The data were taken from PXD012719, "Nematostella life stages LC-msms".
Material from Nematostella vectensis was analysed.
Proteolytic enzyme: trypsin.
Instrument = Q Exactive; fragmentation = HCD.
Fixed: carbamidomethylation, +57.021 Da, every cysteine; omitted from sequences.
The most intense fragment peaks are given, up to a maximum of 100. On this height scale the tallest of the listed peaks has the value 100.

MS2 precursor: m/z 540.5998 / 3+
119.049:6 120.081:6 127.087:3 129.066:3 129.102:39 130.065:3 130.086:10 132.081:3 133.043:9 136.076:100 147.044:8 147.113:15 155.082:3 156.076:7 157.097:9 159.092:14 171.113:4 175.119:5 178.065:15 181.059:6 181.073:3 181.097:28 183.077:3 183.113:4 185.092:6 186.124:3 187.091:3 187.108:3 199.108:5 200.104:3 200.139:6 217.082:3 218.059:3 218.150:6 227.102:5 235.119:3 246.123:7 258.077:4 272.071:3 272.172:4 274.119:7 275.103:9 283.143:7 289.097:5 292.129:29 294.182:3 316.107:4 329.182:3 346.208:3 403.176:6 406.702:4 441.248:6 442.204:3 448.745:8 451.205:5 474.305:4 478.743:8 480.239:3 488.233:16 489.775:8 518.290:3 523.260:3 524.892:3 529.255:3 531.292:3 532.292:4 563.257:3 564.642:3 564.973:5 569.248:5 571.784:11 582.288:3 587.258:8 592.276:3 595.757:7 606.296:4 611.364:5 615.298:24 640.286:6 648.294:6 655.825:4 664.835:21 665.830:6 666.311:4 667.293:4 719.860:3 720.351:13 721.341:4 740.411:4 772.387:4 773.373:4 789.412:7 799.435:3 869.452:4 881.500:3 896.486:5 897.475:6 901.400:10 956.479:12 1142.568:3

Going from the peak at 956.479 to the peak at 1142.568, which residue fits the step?
Difference 186.089, in line with tryptophan (W) (residue mass 186.079).

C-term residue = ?
Lysine, K.

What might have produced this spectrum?
YQVSWSEEHKQAK
Confidence: almost certain

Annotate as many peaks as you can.
129.102 y(1)-H2O, 130.086 y(1)-NH3, 136.076 imm. Y, 147.113 y(1), 159.092 imm. W, 187.108 int(VS), 200.104 int(QA), 200.139 y(2)-H2O, 217.082 int(SE), 218.150 y(2), 274.119 b(2)-H2O, 275.103 b(2)-NH3, 292.129 b(2), 329.182 y(3)-NH3, 346.208 y(3), 474.305 y(4), 478.743 y(8)(2+), 523.260 int(EHKQ), 571.784 y(9)(2+), 606.296 y(10)-H2O(2+), 611.364 y(5), 615.298 y(10)(2+), 655.825 y(11)-H2O(2+), 664.835 y(11)(2+), 719.860 y(12)-H2O(2+), 720.351 y(12)-NH3(2+), 740.411 y(6), 869.452 y(7), 956.479 y(8), 1142.568 y(9)